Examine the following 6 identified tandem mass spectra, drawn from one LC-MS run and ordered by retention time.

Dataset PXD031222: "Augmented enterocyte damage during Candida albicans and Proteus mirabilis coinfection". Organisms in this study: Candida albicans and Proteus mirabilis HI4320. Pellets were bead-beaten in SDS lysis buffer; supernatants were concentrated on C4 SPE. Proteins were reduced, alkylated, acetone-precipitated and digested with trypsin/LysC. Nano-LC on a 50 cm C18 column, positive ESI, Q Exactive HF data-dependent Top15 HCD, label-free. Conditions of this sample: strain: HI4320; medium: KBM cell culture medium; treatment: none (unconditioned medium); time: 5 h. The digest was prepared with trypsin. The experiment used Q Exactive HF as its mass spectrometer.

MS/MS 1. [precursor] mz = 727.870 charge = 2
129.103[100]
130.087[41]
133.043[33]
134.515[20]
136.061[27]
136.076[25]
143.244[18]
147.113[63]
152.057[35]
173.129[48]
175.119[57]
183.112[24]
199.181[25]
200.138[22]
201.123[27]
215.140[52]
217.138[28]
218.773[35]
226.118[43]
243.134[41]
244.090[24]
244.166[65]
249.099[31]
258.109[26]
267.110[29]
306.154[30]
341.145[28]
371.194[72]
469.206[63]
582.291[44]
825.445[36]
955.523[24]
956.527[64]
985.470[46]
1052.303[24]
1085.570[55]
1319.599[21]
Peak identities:
147.113 → y1 +K
244.166 → y2 +P
825.445 → y7
985.470 → y8 +C[Carbamidomethyl]
243.134 → b2 +IE
371.194 → b3 +Q
129.103 → y1-H2O
130.087 → y1-NH3
215.140 → a2
341.145 → int PQD
469.206 → int PQDQ
582.291 → int PQDQL
133.043 → C(cam) immonium
What it could be:
- IEQVC[Carbamidomethyl]PQDQLPK | near certain
PTMs: carbamidomethylation on C5; From protein: N-acetylglucosamine-6-phosphate deacetylase (nagA, B4ESI9)

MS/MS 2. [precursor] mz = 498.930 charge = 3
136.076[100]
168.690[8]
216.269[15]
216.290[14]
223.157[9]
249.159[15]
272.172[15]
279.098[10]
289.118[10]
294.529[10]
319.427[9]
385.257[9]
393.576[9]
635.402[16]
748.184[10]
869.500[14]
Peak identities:
272.172 → y2 +PR
385.257 → y3 +L
635.402 → y5 +HI
869.500 → y7 +SF
249.159 → a2
279.098 → int YD
136.076 → Y immonium
What it could be:
- IYDAYSFHILPR | very likely
PTMs: none; From protein: Ubiquinone/menaquinone biosynthesis C-methyltransferase UbiE (ubiE, B4EWC9)

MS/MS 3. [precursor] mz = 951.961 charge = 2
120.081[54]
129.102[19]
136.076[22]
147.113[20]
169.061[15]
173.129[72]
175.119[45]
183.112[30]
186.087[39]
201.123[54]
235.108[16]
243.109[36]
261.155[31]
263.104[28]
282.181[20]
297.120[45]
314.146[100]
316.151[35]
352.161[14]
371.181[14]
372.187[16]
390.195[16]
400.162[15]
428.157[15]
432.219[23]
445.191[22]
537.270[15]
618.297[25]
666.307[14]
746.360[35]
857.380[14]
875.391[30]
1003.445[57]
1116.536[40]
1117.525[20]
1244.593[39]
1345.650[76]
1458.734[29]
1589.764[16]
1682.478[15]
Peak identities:
175.119 → y1 +R
432.219 → y3 +QE
618.297 → y4 +W
746.360 → y5 +Q
875.391 → y6 +E
1003.445 → y7 +Q
1116.536 → y8 +L
1244.593 → y9 +Q
1345.650 → y10 +T
1458.734 → y11 +L
1589.764 → y12 +M
186.087 → b2 +AN
314.146 → b3 +Q
445.191 → b4 +M
857.380 → y6-H2O
169.061 → b2-NH3
297.120 → b3-NH3
428.157 → b4-NH3
243.109 → int NQ
What it could be:
- ANQMLTQLQEQWQER | near certain
PTMs: none; From protein: Beta-hexosaminidase (nagZ, B4EVE7)

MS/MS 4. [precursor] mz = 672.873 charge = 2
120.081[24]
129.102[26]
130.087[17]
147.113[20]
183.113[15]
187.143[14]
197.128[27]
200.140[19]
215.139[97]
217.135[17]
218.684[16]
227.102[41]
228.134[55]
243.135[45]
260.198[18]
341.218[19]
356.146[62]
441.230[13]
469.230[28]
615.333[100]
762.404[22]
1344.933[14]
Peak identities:
147.113 → y1 +K
260.198 → y2 +L
615.333 → y5 +PEE
762.404 → y6 +F
243.135 → b2 +EL
129.102 → y1-H2O
130.087 → y1-NH3
215.139 → a2
200.140 → int LN-CO
227.102 → int PE
228.134 → int LN
341.218 → int LLN
356.146 → int PEE
469.230 → int PEEL
120.081 → F immonium
What it could be:
- ELLNLFPEELK | near certain
PTMs: none; From protein: Fe/S biogenesis protein NfuA (nfuA, B4EZM8)

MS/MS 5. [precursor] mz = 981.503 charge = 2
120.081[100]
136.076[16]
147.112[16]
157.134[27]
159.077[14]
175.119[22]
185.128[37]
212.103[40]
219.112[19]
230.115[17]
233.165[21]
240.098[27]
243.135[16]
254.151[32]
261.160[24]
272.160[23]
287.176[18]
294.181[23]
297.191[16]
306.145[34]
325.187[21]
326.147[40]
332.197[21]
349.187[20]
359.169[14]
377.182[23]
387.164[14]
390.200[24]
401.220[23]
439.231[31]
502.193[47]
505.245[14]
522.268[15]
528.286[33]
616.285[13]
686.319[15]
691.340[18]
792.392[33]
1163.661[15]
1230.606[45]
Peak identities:
147.112 → y1 +K
294.181 → y2 +F
528.286 → y4 +SF
691.340 → y5 +Y
792.392 → y6 +T
1230.606 → y10
185.128 → b2 +IA
272.160 → b3 +S
254.151 → b3-H2O
325.187 → b4-H2O
157.134 → a2
159.077 → int AS
212.103 → int PN
219.112 → int AF
230.115 → int ASA
233.165 → int FL-CO
243.135 → int LE
261.160 → int FL
306.145 → int SAF
326.147 → int PNN
332.197 → int AFL
377.182 → int ASAF
390.200 → int FLE
439.231 → int PNNI
120.081 → F immonium
136.076 → Y immonium
What it could be:
- IASAFLEPNNITYSFFK | near certain
PTMs: none

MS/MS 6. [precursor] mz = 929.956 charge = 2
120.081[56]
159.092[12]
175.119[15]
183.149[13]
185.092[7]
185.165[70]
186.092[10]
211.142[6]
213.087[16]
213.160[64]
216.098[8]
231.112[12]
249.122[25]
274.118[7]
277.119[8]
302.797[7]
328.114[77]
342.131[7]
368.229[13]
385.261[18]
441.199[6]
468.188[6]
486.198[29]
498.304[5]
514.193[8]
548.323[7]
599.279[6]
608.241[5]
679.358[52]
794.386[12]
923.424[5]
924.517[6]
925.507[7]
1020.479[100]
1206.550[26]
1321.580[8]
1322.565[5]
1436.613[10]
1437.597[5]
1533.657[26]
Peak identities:
175.119 → y1 +R
385.261 → y3 +PL
548.323 → y4 +Y
679.358 → y5 +M
794.386 → y6 +D
923.424 → y7 +E
1020.479 → y8 +P
1206.550 → y9 +W
1321.580 → y10 +D
1436.613 → y11 +D
1533.657 → y12 +P
213.160 → b2 +LV
368.229 → y3-NH3
185.165 → a2
183.149 → int LP-CO
185.092 → int PD-CO
211.142 → int LP
213.087 → int PD
328.114 → int PDD
342.131 → int PED
441.199 → int LPDD
514.193 → int PDDW
159.092 → W immonium
What it could be:
- LVLPDDWPEDMYPLR | near certain
PTMs: none; From protein: Hydrogenase-4 component G (hyfG, B4EXC1)